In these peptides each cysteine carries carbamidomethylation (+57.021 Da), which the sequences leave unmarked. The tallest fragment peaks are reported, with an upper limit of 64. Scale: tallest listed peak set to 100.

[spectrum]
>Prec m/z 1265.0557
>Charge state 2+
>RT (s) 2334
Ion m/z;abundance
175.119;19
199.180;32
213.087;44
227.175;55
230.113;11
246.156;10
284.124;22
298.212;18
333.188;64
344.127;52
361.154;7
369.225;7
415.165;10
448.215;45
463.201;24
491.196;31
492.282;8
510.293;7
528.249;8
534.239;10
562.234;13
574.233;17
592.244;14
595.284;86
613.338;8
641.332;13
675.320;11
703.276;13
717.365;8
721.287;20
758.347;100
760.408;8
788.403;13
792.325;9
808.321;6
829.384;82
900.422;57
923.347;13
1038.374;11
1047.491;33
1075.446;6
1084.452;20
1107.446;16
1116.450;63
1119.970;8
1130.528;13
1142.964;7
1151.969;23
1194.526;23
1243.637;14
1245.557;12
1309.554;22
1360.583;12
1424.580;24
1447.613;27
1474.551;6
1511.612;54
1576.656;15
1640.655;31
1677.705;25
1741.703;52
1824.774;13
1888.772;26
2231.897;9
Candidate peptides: {"LLAPDMFTESDDM[+15.9949]FAAYFDSAR": 0.99}
Error: +3.7 ppm; Matched intensity: 88%; Bonds covered: 19 of 21; Organism: Homo sapiens
Peak annotations: 175.119 y1, 199.180 a2, 213.087 internal-PD, 227.175 b2, 246.156 y2, 284.124 internal-APD, 298.212 b3, 333.188 y3, 344.127 internal-PDM, 415.165 internal-APDM, 448.215 y4, 491.196 internal-PDMF, 492.282 b5-H2O, 510.293 b5, 592.244 internal-PDMFT, 595.284 y5, 613.338 a6, 641.332 b6, 721.287 internal-PDMFTE, 758.347 y6, 760.408 a7, 788.403 b7, 829.384 y7, 900.422 y8, 1047.491 y9, 1084.452 y19-CH4SO^2+, 1107.446 y19-H2O^2+, 1116.450 y19^2+, 1119.970 y20-CH4SO^2+, 1130.528 y10-CH4SO, 1142.964 y20-H2O^2+, 1151.969 y20^2+, 1194.526 y10, 1245.557 y11-CH4SO, 1309.554 y11, 1360.583 y12-CH4SO, 1424.580 y12, 1447.613 y13-CH4SO, 1511.612 y13, 1576.656 y14-CH4SO, 1640.655 y14, 1677.705 y15-CH4SO, 1741.703 y15, 1824.774 y16-CH4SO, 1888.772 y16, 2231.897 y19

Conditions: This one is from Homo sapiens. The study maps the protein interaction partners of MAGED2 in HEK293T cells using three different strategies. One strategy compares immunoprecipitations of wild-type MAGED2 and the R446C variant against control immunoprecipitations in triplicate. Experimental condition: strain: HEK293T; material: cells; treatment: MAGED2 wild type bait; genotype: MAGED2 wild type. Protease used: trypsin. Fragmentation was carried out by HCD.